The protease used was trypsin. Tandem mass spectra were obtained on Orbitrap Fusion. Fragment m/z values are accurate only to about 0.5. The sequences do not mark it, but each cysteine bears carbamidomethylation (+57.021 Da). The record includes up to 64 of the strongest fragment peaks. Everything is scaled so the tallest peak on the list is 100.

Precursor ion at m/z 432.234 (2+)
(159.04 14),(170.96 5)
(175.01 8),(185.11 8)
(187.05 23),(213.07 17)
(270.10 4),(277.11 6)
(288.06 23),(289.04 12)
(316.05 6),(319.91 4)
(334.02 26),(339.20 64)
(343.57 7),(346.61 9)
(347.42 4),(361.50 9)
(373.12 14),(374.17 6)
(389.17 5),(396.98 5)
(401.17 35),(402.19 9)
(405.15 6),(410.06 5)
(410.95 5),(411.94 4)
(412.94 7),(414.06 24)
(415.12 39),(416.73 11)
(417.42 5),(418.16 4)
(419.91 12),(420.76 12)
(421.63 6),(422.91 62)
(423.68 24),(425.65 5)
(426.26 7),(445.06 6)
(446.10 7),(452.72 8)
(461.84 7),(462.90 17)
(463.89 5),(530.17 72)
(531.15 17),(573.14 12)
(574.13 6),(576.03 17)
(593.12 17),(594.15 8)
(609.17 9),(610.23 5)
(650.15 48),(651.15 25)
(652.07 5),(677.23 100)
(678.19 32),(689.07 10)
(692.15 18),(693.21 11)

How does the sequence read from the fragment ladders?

Precursor m/z = 432.234, charge = 2+, neutral mass = 862.453 Da.

y ladder, read from the C-terminal end, beginning with water plus a proton (19.018):
y1 175.01: +155.99 = R
y2 288.06: +113.05 = L/I
y3 401.17: +113.11 = L/I
y4 530.17: +129.00 = E
y5 677.23: +147.06 = F
From the end of the y ladder to the whole peptide (MH+): 186.23 = tentatively W, or A + D, or E + G, or S + V, order unknown

b fragments, read from the N-terminus, starting with one proton (1.007):
b? 187.05: +186.04 = tentatively W, or A + D, or E + G, or S + V, order unknown
b? 334.02: +146.97 = F
b? 462.90: +128.88 = E
b? 576.03: +113.13 = L/I
b? 689.07: +113.04 = L/I
From: last b ion; to: whole peptide (MH+ - H2O); difference: 156.38 = R

Putting the steps together: {186.04}FELLR. This is not a full sequence. Any L could be I.

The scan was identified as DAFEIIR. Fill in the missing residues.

186.04: DA, 186.064 by calculation
Total: 862.455 Da calculated, 862.453 Da from the precursor.

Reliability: 95%
Peak assignments: {"175.01": "y1", "187.05": "b2", "270.10": "y2-18", "288.06": "y2", "316.05": "b3-18", "334.02": "b3", "339.20": "y5^2+", "401.17": "y3", "402.19": "y3 isotope", "422.91": "parent-18^2+", "445.06": "b4-18", "462.90": "b4", "463.89": "b4 isotope", "530.17": "y4", "531.15": "y4 isotope", "576.03": "b5", "677.23": "y5", "678.19": "y5 isotope", "689.07": "b6"}